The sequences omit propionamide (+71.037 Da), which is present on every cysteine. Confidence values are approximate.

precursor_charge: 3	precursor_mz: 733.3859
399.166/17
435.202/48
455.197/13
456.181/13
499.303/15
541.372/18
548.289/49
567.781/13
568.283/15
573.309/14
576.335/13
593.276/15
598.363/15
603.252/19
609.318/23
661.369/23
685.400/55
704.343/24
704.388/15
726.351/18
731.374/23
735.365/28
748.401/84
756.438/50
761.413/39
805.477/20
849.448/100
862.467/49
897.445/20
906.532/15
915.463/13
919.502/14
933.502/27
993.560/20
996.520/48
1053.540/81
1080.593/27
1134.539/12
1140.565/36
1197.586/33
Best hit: CLAIHPDMVTIATGQVAGTTK - 90%
Modified residues: only the fixed ones; Matched intensity: 18%; Cleavages seen: 6 of 20; Observed mass: 2197.136 Da
Fragment matches: 567.78 b10-H2O++, 568.28 b10-H2O++ isotope, 576.34 y6, 609.32 b5, 704.39 y7, 761.41 y8, 862.47 y9, 933.50 y10, 1134.54 b10-H2O

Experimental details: Species: Homo sapiens. Sample details: material: cerebral cortex; clinical group: Alzheimer disease; extract: sarkosyl-insoluble fraction. Enzyme used for proteolysis: trypsin. Which instrument? timsTOF Pro.